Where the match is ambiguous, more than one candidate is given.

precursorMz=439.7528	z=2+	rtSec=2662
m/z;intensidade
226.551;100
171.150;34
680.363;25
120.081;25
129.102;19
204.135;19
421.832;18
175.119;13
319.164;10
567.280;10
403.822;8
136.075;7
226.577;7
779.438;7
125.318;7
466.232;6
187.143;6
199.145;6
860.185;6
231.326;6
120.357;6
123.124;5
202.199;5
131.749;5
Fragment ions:
y(2)+ +GK	204.135
y(3)+ +D	319.164
y(4)+ +F	466.232
y(5)+ +T	567.280
y(6)+ +L	680.363
y(7)+ +V	779.438
b(2)+ +VV	199.145
y(1)-H2O+	129.102
a(2)+	171.150
F immonium	120.081
First choice: VVLTFDGK
Match probability: 99%
Also possible: none
Chemical formula: C41H67N9O12
Calculated monoisotopic mass: 877.4909 Da
Error: +0.1 ppm
Explained intensity: 45%
Bond coverage: 6 of 7
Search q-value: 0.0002
Observed mass: 877.491 Da

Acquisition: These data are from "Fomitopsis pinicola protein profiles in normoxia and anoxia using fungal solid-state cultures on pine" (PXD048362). The origin of the sample is Fomitopsis pinicola. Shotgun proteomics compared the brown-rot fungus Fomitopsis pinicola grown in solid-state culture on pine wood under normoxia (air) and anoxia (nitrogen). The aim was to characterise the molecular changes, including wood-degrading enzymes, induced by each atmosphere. The protease used was trypsin. MS/MS acquired on Orbitrap Exploris 480.